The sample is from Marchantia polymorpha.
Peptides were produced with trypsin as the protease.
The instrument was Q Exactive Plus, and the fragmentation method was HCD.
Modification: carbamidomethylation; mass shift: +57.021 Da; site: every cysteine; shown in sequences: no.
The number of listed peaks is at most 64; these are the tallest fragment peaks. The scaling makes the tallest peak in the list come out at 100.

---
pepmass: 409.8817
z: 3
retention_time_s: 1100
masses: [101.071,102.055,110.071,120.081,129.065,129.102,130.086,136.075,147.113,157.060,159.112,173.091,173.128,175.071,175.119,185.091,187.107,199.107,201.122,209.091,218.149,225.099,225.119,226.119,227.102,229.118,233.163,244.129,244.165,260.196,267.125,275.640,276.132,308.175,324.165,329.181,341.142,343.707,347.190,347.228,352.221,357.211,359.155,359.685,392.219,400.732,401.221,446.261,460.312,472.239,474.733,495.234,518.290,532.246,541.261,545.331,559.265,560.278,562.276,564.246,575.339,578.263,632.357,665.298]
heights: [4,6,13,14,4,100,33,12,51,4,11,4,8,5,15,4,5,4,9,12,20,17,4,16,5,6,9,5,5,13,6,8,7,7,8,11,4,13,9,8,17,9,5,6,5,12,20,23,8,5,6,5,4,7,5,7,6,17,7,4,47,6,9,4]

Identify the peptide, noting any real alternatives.
SHVNGTSVVEAK
Estimated confidence: firm, 99%

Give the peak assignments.
| m/z | ion |
|---|---|
| 129.102 | y1-18 |
| 147.113 | y1 |
| 130.086 | y1-17 |
| 446.261 | y4 |
| 218.149 | y2 |
| 225.099 | b2 |
| 110.071 | imm H |
| 329.181 | y3-18 |
| 201.122 | y2-17 |
| 632.357 | y6 |
| 347.190 | y3 |
| 324.165 | b3 |
| 308.175 | y6-17^2+ |
| 545.331 | y5 |
| 102.055 | imm E |
| 578.263 | b6-18 |
| 541.261 | b11^2+ |
| 495.234 | b5 |
| 665.298 | b7-18 |

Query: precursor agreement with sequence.
Theoretical m/z 409.8824; mass error -1.8 ppm.

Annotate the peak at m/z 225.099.
mz=225.099; ion=b2; description=the first 2 residues (SH), charge 1+

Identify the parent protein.
Eukaryotic translation initiation factor 4 gamma 2 (AXG93_2145s1300, A0A176VZX5), residues 1193 to 1204 (other genes whose proteins hold it: 1).